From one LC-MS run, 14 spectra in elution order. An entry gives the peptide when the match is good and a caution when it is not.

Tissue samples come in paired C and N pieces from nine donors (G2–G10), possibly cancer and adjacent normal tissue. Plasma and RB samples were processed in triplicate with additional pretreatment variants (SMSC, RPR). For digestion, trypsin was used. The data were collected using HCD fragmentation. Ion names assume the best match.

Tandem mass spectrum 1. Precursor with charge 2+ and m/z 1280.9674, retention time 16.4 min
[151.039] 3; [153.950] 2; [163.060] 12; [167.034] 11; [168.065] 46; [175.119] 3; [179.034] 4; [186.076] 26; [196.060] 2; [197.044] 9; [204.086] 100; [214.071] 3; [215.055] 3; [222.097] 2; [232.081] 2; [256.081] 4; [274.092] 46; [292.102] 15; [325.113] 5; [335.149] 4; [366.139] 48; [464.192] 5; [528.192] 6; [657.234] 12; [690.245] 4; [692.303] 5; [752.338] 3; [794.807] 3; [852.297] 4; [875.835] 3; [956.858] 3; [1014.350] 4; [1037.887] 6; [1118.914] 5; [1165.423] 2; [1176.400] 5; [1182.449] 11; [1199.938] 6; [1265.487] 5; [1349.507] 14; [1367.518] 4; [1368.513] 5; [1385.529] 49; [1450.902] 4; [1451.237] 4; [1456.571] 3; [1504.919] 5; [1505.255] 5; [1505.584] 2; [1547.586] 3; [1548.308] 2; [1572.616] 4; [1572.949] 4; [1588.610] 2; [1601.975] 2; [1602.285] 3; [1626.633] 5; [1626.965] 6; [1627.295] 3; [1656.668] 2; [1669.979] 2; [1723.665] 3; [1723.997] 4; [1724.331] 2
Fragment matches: 168.065 is oxonium HexNAc-2H2O, 175.119 is y1, 186.076 is oxonium HexNAc-H2O, 204.086 is oxonium HexNAc, 335.149 is y2, 366.139 is oxonium HexHexNAc, 464.192 is y3, 528.192 is oxonium Hex2HexNAc, 692.303 is y5, 794.807 is Y2++, 875.835 is Y3++, 956.858 is Y4++, 1037.887 is Y5++, 1182.449 is Y0, 1385.529 is Y1, 1588.610 is Y2
Possible peptides:
* NC[Carbamidomethyl]TDIDEC[Carbamidomethyl]R carrying about 1378 Da of N-glycan of unsettled composition 90%

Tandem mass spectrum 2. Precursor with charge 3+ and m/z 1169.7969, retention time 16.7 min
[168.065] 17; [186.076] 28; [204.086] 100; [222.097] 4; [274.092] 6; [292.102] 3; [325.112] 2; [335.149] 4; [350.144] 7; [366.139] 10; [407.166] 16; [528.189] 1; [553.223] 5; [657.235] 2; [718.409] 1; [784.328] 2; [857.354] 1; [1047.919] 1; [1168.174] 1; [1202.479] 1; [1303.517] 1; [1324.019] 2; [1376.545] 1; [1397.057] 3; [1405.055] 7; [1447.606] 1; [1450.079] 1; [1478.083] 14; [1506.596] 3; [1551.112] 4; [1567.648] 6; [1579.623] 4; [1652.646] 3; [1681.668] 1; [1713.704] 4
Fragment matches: no assignments
Possible peptides: no reliable match

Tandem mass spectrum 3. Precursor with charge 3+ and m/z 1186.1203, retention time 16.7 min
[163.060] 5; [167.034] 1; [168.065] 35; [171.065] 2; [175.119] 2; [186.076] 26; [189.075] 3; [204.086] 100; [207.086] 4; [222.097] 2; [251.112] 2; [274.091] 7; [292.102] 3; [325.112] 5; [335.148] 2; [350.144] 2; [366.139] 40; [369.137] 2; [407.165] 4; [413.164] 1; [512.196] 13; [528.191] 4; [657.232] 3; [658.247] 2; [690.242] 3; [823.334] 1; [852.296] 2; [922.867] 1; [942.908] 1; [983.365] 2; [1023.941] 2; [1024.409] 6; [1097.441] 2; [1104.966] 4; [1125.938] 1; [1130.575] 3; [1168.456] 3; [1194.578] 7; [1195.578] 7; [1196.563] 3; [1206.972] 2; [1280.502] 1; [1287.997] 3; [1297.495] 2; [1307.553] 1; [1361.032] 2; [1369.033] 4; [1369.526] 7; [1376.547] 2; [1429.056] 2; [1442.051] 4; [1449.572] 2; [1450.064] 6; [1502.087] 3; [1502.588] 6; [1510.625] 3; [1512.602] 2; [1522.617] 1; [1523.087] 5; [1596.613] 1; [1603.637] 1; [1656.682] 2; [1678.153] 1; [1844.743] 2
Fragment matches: 168.065 is oxonium HexNAc-2H2O, 175.119 is y1, 186.076 is oxonium HexNAc-H2O, 204.086 is oxonium HexNAc, 366.139 is oxonium HexHexNAc, 512.196 is oxonium HexHexNAcFuc, 528.191 is oxonium Hex2HexNAc, 823.334 is y7, 922.867 is Y0++, 983.365 is y8, 1024.409 is Y1++, 1097.441 is Y1+Fuc++, 1125.938 is Y2++, 1168.456 is y10, 1206.972 is Y3++, 1287.997 is Y4++, 1297.495 is y11, 1369.033 is Y5++, 1369.526 is Y5++ 13C, 1512.602 is y13, 1844.743 is Y0
Possible peptides:
* FANNTEGQC[Carbamidomethyl]GTC[Carbamidomethyl]TNDR plus an N-glycan near 1712 Da; its composition is open 90%

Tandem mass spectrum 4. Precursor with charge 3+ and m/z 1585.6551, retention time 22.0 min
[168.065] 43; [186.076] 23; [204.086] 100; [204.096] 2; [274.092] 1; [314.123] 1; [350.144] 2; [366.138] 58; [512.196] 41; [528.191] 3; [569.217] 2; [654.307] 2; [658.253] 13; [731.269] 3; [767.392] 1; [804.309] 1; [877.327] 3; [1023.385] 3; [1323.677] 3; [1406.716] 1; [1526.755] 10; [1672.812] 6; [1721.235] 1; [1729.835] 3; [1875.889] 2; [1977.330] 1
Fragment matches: 168.065 is oxonium HexNAc-2H2O, 186.076 is oxonium HexNAc-H2O, 204.086 is oxonium HexNAc, 274.092 is oxonium NeuAc-H2O, 366.138 is oxonium HexHexNAc, 512.196 is oxonium HexHexNAcFuc, 528.191 is oxonium Hex2HexNAc, 654.307 is y5, 767.392 is y6, 1323.677 is Y0, 1526.755 is Y1, 1672.812 is Y1+Fuc, 1729.835 is Y2, 1875.889 is Y2+Fuc
Possible peptides:
* IVNETLYENTK, glycosylated (about 3430 Da of glycan, composition uncertain), taking the precursor as the M+1 isotope peak 90%

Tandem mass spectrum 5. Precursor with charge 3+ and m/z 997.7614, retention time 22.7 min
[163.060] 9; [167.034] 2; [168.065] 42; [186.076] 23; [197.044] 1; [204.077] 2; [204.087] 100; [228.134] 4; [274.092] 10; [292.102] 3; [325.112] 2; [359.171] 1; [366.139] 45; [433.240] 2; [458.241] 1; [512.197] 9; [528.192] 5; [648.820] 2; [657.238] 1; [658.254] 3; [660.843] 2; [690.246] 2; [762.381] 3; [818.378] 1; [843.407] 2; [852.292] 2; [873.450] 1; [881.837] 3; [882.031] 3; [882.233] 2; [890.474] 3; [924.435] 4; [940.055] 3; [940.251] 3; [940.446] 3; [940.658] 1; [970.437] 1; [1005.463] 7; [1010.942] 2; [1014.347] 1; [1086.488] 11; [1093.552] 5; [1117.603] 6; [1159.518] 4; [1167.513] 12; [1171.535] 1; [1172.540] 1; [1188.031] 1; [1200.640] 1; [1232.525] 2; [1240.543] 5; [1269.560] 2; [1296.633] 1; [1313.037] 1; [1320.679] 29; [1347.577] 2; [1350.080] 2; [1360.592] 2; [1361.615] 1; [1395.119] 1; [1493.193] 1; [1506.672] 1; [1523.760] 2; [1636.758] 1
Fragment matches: 168.065 is oxonium HexNAc-2H2O, 186.076 is oxonium HexNAc-H2O, 204.087 is oxonium HexNAc, 228.134 is b2, 359.171 is internal PFN, 366.139 is oxonium HexHexNAc, 433.240 is y4, 458.241 is internal PFNV, 512.197 is oxonium HexHexNAcFuc, 528.192 is oxonium Hex2HexNAc, 660.843 is Y1++, 762.381 is Y2++, 843.407 is Y3++, 873.450 is y8-NH3, 890.474 is y8, 924.435 is Y4++, 1005.463 is Y5++, 1117.603 is Y0, 1320.679 is Y1, 1523.760 is Y2
Possible peptides:
* VQPFNVTQGK, glycosylated (about 1874 Da of glycan, composition uncertain) 90%

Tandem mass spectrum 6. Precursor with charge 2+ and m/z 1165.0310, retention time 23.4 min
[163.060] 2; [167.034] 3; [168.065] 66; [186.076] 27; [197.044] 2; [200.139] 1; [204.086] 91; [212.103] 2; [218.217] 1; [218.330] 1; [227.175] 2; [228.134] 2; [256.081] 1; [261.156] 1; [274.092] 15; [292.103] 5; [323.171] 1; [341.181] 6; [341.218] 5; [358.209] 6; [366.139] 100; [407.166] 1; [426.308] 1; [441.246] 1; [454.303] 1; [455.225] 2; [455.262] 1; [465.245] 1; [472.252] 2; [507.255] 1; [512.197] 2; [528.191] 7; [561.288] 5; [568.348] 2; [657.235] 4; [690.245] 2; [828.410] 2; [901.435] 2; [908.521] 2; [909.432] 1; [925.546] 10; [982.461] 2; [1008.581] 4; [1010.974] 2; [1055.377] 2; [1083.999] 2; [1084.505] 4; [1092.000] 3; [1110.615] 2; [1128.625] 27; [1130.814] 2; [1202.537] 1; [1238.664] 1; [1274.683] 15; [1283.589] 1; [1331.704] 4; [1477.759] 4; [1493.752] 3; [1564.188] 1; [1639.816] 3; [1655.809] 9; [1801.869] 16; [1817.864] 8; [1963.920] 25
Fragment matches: 168.065 is oxonium HexNAc-2H2O, 186.076 is oxonium HexNAc-H2O, 200.139 is internal LN-CO, 204.086 is oxonium HexNAc, 212.103 is internal NP, 227.175 is b2, 228.134 is internal LN, 261.156 is y2, 341.181 is y3-NH3, 341.218 is b3, 358.209 is y3, 366.139 is oxonium HexHexNAc, 426.308 is a4, 454.303 is b4, 455.225 is y4-NH3, 455.262 is internal LNIN, 472.252 is y4, 512.197 is oxonium HexHexNAcFuc, 528.191 is oxonium Hex2HexNAc, 568.348 is b5, 828.410 is Y4++, 909.432 is Y5++, 925.546 is Y0, 1128.625 is Y1, 1274.683 is Y1+Fuc, 1331.704 is Y2, 1477.759 is Y2+Fuc, 1493.752 is Y3, 1655.809 is Y4, 1817.864 is Y5
Possible peptides:
* LLNINPNK carrying about 1404 Da of N-glycan of unsettled composition 90%

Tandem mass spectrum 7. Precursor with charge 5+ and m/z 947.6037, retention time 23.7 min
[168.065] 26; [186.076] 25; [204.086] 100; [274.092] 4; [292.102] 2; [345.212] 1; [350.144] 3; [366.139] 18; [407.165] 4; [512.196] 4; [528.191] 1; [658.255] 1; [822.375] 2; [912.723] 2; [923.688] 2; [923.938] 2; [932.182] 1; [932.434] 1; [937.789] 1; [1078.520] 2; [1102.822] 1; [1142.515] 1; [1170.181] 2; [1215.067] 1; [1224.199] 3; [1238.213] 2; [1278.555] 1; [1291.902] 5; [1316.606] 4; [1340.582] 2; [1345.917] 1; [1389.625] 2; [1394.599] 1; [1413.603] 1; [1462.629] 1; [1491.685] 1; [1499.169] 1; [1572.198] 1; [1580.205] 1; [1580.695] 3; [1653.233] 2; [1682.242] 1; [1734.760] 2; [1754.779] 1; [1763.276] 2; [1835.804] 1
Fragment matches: no assignments
Possible peptides: no confident match

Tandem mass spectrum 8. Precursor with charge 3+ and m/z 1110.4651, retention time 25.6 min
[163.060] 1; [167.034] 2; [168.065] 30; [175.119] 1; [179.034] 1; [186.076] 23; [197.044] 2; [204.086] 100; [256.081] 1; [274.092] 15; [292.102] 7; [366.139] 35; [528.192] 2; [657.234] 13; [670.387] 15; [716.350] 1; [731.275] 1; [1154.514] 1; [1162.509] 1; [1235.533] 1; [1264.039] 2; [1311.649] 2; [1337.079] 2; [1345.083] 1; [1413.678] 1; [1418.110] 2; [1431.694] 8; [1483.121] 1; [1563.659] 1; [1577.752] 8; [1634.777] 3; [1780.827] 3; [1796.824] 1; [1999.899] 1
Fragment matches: 168.065 is oxonium HexNAc-2H2O, 175.119 is y1, 186.076 is oxonium HexNAc-H2O, 204.086 is oxonium HexNAc, 274.092 is oxonium NeuAc-H2O, 292.102 is oxonium NeuAc, 366.139 is oxonium HexHexNAc, 528.192 is oxonium Hex2HexNAc, 657.234 is oxonium HexHexNAcNeuAc, 670.387 is y6, 716.350 is Y1++, 1431.694 is Y1, 1577.752 is Y1+Fuc, 1634.777 is Y2, 1780.827 is Y2+Fuc, 1796.824 is Y3
Possible peptides:
* EN[Glycan:HexNAc5Hex4Fuc1NeuAc1]ISDPTSPLR 90%
Formula: C132H217N21O77 | Theoretical neutral mass: 3328.3710 Da | Error: +0.7 ppm | Explained intensity: 91% | Bonds covered: 2 of 10 | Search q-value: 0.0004

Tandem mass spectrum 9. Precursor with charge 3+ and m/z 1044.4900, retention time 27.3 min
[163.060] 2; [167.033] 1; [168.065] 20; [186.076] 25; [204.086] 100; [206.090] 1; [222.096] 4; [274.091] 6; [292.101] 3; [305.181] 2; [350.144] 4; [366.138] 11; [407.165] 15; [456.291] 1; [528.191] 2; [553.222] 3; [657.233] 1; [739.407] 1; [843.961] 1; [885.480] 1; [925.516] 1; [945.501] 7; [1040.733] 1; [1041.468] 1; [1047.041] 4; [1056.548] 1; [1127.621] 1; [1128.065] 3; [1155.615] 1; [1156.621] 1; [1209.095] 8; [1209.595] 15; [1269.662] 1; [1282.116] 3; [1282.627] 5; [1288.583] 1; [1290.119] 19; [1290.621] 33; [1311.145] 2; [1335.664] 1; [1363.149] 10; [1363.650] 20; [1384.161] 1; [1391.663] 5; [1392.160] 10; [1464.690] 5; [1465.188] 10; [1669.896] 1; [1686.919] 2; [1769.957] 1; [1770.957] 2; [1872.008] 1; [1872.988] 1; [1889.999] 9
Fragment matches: 168.065 is oxonium HexNAc-2H2O, 186.076 is oxonium HexNAc-H2O, 204.086 is oxonium HexNAc, 305.181 is y3, 366.138 is oxonium HexHexNAc, 456.291 is b4, 528.191 is oxonium Hex2HexNAc, 739.407 is b7, 843.961 is Y0++, 925.516 is b9, 945.501 is Y1++, 1047.041 is Y2++, 1056.548 is b10, 1127.621 is a11, 1128.065 is Y3++, 1155.615 is b11, 1156.621 is b11 13C, 1209.095 is Y4++, 1209.595 is Y4++ 13C, 1269.662 is b12, 1290.119 is Y5++, 1290.621 is Y5++ 13C, 1686.919 is Y0, 1889.999 is Y1
Possible peptides:
* VTVRPGESVMVNISAK plus an N-glycan near 1445 Da; its composition is open 90%

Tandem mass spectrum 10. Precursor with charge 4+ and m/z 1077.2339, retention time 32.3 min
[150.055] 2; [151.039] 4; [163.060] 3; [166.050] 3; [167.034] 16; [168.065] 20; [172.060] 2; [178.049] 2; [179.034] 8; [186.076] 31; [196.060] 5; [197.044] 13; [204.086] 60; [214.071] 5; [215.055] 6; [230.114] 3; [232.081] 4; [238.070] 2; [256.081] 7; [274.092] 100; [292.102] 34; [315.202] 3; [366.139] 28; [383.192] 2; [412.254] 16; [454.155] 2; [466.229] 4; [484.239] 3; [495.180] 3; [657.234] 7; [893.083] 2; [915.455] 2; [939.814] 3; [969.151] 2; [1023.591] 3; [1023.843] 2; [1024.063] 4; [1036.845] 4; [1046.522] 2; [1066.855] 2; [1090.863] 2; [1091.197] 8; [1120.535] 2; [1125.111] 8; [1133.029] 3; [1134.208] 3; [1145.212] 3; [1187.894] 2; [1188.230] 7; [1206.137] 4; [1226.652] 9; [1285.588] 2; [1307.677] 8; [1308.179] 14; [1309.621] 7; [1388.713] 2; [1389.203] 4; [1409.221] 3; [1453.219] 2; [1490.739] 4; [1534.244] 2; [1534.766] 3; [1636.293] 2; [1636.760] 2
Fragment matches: no assignments
Possible peptides: unassigned

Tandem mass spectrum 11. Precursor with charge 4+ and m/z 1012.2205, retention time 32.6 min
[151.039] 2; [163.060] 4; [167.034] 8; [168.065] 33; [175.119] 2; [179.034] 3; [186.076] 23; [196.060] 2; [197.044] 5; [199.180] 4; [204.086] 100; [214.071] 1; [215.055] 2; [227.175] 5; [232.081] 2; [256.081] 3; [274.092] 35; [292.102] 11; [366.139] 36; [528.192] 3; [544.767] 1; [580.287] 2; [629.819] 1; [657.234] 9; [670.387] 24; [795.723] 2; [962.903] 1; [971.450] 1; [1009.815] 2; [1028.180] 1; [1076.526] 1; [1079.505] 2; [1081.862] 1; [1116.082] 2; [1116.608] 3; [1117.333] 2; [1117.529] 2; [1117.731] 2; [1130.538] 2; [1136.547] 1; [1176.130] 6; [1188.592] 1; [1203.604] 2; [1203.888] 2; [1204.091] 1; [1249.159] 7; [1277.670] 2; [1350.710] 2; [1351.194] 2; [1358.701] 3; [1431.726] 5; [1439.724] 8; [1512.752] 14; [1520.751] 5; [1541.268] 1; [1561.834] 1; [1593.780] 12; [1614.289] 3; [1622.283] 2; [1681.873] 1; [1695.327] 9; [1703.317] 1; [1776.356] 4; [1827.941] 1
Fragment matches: no assignments
Possible peptides: no peptide assigned

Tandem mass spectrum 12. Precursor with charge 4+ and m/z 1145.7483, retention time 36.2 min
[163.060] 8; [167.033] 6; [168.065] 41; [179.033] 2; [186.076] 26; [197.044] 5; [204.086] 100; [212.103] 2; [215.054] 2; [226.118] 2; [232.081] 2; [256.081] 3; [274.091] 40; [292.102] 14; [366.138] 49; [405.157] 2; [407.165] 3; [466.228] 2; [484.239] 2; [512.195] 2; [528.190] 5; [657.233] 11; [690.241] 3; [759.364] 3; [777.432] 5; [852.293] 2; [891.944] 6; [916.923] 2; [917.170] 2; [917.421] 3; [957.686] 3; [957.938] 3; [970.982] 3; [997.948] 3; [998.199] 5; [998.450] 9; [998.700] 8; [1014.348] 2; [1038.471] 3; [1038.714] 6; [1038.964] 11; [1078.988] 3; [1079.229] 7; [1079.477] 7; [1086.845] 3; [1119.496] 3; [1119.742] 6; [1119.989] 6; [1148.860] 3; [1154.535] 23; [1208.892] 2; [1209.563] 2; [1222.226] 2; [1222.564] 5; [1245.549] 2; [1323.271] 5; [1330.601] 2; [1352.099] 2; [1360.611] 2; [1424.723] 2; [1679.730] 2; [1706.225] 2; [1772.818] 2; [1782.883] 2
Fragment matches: no assignments
Possible peptides: no peptide assigned

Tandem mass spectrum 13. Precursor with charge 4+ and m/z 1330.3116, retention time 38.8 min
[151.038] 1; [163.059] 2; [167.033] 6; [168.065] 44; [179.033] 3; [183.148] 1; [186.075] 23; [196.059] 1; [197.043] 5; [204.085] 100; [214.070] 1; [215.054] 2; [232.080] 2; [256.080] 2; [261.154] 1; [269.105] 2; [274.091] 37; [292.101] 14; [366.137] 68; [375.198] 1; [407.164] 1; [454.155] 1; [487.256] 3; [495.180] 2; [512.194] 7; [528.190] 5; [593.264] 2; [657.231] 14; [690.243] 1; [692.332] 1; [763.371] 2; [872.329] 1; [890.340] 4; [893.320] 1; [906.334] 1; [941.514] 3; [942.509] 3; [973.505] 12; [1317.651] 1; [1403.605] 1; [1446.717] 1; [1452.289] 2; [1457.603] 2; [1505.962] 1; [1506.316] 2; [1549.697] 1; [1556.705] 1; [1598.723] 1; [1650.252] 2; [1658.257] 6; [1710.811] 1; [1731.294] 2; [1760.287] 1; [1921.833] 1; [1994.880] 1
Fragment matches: no assignments
Possible peptides: no confident match

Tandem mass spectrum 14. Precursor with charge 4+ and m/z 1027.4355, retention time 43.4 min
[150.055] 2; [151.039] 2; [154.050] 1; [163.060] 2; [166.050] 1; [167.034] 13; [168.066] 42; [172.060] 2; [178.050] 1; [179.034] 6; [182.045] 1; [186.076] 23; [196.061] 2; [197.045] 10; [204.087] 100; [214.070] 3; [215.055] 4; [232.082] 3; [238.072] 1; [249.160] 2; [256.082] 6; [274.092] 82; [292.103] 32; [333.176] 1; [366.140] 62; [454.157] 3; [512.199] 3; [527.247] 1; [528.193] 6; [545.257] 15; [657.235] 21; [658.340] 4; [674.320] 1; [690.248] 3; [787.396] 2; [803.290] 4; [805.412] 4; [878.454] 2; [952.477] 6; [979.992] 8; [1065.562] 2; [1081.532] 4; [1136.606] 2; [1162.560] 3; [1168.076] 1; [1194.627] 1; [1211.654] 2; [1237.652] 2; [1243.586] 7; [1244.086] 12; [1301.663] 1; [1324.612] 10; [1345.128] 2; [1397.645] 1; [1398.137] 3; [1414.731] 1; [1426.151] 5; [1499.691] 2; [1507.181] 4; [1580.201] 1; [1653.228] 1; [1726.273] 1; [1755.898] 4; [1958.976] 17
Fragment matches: 168.066 is oxonium HexNAc-2H2O, 186.076 is oxonium HexNAc-H2O, 204.087 is oxonium HexNAc, 249.160 is a2, 274.092 is oxonium NeuAc-H2O, 292.103 is oxonium NeuAc, 333.176 is y3, 366.140 is oxonium HexHexNAc, 512.199 is oxonium HexHexNAcFuc, 527.247 is y5-H2O, 528.193 is oxonium Hex2HexNAc, 545.257 is y5, 657.235 is oxonium HexHexNAcNeuAc, 658.340 is y6, 674.320 is b7-NH3, 787.396 is b8-NH3, 805.412 is y7, 878.454 is Y0++, 952.477 is y8, 979.992 is Y1++, 1065.562 is y9, 1081.532 is b10-NH3, 1136.606 is y10, 1162.560 is Y3++, 1194.627 is b11-NH3, 1211.654 is b11, 1237.652 is y11, 1243.586 is Y4++, 1244.086 is Y4++ 13C, 1324.612 is Y5++, 1755.898 is Y0, 1958.976 is Y1
Possible peptides:
* YLGN[Glycan:HexNAc4Hex5Fuc1NeuAc2]ATAIFFLPDEGK 90%
Formula: C173H268N24O89 | Theoretical neutral mass: 4105.7183 Da | Error: -1.3 ppm | Explained intensity: 83% | Bonds covered: 8 of 15 | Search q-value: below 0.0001